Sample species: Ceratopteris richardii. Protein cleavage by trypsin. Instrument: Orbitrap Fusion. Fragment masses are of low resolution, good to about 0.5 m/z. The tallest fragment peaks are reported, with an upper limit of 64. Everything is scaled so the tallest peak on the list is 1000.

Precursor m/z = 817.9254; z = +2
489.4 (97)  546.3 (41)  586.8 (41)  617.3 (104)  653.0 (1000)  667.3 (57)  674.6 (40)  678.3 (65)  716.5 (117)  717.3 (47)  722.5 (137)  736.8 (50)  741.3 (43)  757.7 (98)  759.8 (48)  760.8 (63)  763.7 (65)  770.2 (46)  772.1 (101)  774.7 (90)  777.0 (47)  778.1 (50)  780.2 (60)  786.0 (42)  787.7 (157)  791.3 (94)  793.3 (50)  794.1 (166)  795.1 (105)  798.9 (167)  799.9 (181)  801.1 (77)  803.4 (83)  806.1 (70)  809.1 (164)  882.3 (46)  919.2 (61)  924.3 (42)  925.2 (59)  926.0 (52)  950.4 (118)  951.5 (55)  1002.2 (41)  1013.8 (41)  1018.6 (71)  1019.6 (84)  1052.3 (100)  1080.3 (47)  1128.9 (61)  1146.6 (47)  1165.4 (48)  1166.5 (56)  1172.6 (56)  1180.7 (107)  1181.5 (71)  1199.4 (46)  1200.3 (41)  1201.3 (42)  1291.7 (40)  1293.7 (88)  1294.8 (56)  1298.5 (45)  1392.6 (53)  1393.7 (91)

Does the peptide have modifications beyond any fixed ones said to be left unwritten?
No modifications to list.

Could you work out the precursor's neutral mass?
That works out to 1633.836 Da: (m/z − 1.00728) × 2.

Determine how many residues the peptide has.
The peptide has 14 residues.

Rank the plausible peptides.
{"NQVLTEYAVQDLNK": "99%"}

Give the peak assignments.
[(489.4, "y4"), (617.3, "y5"), (667.3, "b6-H2O"), (716.5, "y6"), (717.3, "y6 iso1"), (787.7, "y7"), (809.1, "precursor-H2O^2"), (950.4, "y8"), (951.5, "y8 iso1"), (1018.6, "b9"), (1146.6, "b10"), (1180.7, "y10"), (1293.7, "y11"), (1294.8, "y11 iso1")]

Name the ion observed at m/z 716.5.
The ion at m/z 716.5 is y6, corresponding to the last 6 residues (VQDLNK), charge 1+.